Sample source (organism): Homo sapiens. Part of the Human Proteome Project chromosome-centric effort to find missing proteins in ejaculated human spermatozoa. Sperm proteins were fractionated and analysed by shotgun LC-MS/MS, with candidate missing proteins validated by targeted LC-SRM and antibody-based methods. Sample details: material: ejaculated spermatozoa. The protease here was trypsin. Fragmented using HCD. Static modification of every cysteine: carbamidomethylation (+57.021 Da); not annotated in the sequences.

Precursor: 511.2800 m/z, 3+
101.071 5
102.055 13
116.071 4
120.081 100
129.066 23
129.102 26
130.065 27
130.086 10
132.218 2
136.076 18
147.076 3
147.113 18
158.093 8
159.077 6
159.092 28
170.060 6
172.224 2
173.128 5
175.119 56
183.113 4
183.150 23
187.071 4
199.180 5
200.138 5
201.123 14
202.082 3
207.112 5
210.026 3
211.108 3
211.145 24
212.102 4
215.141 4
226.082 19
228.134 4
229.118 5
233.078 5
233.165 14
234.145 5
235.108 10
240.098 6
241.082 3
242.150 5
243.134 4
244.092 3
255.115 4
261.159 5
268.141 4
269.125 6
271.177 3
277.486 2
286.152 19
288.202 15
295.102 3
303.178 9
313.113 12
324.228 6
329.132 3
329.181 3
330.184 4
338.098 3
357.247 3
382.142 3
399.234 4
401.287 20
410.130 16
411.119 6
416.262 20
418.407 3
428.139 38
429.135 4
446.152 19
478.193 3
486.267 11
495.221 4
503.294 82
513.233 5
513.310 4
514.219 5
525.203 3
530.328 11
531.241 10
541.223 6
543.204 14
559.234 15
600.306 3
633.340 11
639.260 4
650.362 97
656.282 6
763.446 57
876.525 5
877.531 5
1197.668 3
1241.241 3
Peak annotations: {"y(1)": 175.119, "y(2)": 303.178, "y(3)": 416.262, "y(4)": 503.294, "y(5)": 650.362, "y(6)": 763.446, "y(7)": 876.525, "b(2)": 244.092, "b(4)": 446.152, "b(5)": 559.234, "b(6)": 656.282, "y(1)-17": 158.093, "y(2)-17": 286.152, "y(3)-17": 399.234, "y(4)-17": 486.267, "y(5)-17": 633.340, "b(2)-18": 226.082, "b(3)-18": 313.113, "b(4)-18": 428.139, "b(5)-18": 541.223, "b(6)-17": 639.260, "a(1)": 102.055, "a(5)": 531.241, "internal SL-28": 173.128, "internal SL-18": 183.113, "internal IP-28": 183.150, "internal SL": 201.123, "internal NS": 202.082, "internal FS-28": 207.112, "internal IP": 211.145, "internal DI": 229.118, "internal LF-28": 233.165, "internal FS": 235.108, "internal LQ": 242.150, "internal LF": 261.159, "internal IPI": 324.228, "internal SLQ": 329.181, "immonium Q": 101.071, "immonium F": 120.081}
Proposed peptide: ENSDIPILFSLQR, probable
Molecular formula: C68H110N18O22
Calculated monoisotopic mass: 1530.8042 Da
Precursor error: +9.1 ppm
Bond coverage: 10 of 12
Protein's organism: Homo sapiens
Order not fixed by the main ion series: E1-N2, S3-D4